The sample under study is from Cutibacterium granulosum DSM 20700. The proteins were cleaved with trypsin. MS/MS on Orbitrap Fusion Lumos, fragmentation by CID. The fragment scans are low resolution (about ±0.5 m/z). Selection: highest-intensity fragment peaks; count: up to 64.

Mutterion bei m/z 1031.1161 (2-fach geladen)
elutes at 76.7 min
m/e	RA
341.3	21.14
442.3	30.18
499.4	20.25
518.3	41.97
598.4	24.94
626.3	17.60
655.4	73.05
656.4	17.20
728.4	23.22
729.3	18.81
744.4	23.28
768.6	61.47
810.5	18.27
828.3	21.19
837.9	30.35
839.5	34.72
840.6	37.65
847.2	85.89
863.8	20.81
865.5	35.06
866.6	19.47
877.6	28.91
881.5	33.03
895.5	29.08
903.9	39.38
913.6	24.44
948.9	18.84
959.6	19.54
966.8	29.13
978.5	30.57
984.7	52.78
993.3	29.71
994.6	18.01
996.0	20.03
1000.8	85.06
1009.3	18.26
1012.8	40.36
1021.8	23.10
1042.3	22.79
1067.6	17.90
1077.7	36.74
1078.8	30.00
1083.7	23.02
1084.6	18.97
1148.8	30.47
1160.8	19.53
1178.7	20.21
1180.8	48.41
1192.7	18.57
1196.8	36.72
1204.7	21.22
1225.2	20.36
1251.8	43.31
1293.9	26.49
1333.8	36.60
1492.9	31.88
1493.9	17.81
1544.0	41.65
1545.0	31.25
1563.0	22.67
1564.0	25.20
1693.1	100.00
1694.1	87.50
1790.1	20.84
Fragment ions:
442.3 y4
499.4 y5
598.4 y6
655.4 y7
768.6 y8
839.5 y9
1067.6 y11
1180.8 y12
1251.8 y13
626.3 y13++
1693.1 y18
847.2 y18++
903.9 y19++
810.5 b9
881.5 b10
994.6 b11
1293.9 b14
1563.0 b17
1790.1 b20
1204.7 b13-H2O
341.3 a4
656.4 y7 13C
1564.0 b17 13C
1694.1 y18 13C
Putative peptide: IAAIPTGSVALDIALGVGGLPR
Estimated confidence: 0.90
Calculated monoisotopic mass: 2060.1994 Da; Intensity explained: 44%; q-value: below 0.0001; Protein: Protein RecA (recA, U1F303); Protein positions: 38-59